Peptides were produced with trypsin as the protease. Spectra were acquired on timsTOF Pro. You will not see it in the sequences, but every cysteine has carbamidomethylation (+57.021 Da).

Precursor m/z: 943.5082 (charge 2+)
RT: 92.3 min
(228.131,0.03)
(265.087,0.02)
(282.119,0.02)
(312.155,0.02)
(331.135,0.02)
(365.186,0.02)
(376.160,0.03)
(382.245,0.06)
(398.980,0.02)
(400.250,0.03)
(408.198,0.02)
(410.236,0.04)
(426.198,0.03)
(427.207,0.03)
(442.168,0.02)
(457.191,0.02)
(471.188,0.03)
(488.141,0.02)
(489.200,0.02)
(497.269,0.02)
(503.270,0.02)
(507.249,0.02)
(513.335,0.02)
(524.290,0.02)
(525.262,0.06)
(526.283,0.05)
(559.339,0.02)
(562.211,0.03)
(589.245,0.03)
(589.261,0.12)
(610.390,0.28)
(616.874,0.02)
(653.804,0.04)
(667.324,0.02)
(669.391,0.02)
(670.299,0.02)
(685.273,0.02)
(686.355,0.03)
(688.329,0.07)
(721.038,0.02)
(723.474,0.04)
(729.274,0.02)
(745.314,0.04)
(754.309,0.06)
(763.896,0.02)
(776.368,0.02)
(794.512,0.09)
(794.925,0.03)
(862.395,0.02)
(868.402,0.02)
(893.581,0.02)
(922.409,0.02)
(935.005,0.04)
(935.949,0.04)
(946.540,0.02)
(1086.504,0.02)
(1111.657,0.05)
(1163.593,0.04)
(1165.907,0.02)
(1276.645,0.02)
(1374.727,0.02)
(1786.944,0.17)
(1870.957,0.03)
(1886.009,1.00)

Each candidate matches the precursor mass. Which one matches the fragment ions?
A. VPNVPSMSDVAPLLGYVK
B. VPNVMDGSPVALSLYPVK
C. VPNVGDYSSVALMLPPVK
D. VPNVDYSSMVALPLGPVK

D, namely VPNVDYSSMVALPLGPVK.

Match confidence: almost certain
Labelled peaks: 382.245 -> y4-H2O, 400.250 -> y4, 410.236 -> b4, 426.198 -> int(PNVD), 497.269 -> a5, 507.249 -> b5-H2O, 513.335 -> y5, 525.262 -> b5, 589.261 -> int(PNVDY), 610.390 -> y6, 688.329 -> b6, 723.474 -> y7, 794.512 -> y8, 862.395 -> b8, 893.581 -> y9, 935.005 -> precursor-NH3++, 1111.657 -> y11, 1276.645 -> b12, 1786.944 -> y17, 1886.009 -> precursor